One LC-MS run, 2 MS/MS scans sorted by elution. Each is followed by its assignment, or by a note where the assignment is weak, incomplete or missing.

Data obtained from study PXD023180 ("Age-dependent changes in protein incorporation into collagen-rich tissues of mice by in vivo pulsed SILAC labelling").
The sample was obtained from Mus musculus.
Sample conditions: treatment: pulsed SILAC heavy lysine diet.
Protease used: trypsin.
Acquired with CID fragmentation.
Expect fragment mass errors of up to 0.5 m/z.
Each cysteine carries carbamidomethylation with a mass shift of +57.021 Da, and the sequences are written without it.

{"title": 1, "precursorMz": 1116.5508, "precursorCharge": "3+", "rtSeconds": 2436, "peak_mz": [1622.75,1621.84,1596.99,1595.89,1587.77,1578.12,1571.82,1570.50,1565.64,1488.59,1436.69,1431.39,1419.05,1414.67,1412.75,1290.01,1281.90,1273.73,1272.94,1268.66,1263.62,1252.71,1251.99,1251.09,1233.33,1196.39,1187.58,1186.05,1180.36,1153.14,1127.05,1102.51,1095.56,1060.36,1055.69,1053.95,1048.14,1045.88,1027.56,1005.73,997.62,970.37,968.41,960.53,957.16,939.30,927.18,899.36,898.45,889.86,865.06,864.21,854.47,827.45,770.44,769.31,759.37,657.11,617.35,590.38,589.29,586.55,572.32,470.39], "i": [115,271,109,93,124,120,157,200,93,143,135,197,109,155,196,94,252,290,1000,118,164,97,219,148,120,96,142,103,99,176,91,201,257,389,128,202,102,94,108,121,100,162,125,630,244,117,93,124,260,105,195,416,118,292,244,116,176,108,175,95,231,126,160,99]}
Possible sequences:
1. GLP[Oxidation]GEFGLP[Oxidation]GPAGPRGERGTP[Oxidation]GESGAAGPSGPIGSR (35%)
2. none of these (65%)
Fragment ions:
* 589.29 = a_6
* 617.35 = b_6
* 770.44 = y_8
* 827.45 = y_9
* 864.21 = y_19^2+
* 898.45 = y_10
* 899.36 = y_10 M+1
* 957.16 = y_21^2+
* 960.53 = y_31^3+
* 968.41 = b_20^2+
* 1095.56 = y_13-H2O
* 1196.39 = y_26^2+
* 1412.75 = y_16
* 1621.84 = b_17
* 1622.75 = b_17 M+1

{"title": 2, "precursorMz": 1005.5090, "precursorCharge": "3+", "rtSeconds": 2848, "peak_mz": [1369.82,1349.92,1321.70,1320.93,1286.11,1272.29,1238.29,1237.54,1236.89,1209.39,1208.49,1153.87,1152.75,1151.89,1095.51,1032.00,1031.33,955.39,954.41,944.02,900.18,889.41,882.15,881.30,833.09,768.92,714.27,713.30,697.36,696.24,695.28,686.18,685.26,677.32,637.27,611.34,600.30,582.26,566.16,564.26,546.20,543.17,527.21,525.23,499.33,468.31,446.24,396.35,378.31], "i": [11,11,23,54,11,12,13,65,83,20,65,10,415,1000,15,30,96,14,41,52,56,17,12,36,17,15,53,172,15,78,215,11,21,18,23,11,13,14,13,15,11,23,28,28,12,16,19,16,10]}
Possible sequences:
1. GEMGPAGIP[Oxidation]GAP[Oxidation]GLIGARGPP[Oxidation]GPAGTNGIP[Oxidation]GTR (35%)
2. none of these (65%)
Fragment ions:
* 525.23 = b_6-H2O
* 543.17 = b_6
* 685.26 = a_8
* 695.28 = b_8-H2O or b_16-H2O^2+
* 713.30 = b_8
* 714.27 = b_8 M+1
* 954.41 = b_11
* 955.39 = b_11 M+1
* 1031.33 = y_22^2+
* 1151.89 = y_25^2+
* 1236.89 = y_27^2+
* 1237.54 = b_14
* 1320.93 = y_29^2+